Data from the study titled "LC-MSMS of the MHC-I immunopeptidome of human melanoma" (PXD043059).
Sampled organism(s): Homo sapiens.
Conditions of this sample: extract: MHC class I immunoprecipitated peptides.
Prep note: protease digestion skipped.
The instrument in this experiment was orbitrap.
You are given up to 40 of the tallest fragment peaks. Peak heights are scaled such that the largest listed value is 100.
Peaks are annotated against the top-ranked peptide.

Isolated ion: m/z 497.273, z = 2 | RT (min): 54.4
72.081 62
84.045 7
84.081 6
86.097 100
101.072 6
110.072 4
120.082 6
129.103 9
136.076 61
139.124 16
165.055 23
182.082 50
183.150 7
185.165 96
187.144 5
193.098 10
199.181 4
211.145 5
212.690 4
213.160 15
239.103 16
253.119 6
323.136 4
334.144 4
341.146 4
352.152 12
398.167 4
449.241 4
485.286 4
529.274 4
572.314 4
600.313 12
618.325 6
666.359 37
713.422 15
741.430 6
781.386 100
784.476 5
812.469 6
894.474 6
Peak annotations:
- y1, 182.082
- y2, 253.119
- y6, 666.359
- y7, 781.386
- y8, 894.474
- b2, 213.160
- b7, 741.430
- b8, 812.469
- a2, 185.165
- immonium V, 72.081
- immonium L/I, 86.097
- immonium Y, 136.076
Top hit: VIDGRSLAY 99%
Elemental formula: C44H72N12O14
Explained intensity: 72%
Bonds covered: 5 of 8
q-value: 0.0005
Source protein: Phospholipid-transporting ATPase VA (ATP10A, O60312)
Protein positions: 973-981
Species: Homo sapiens
Stretches of unproven order: G4-L7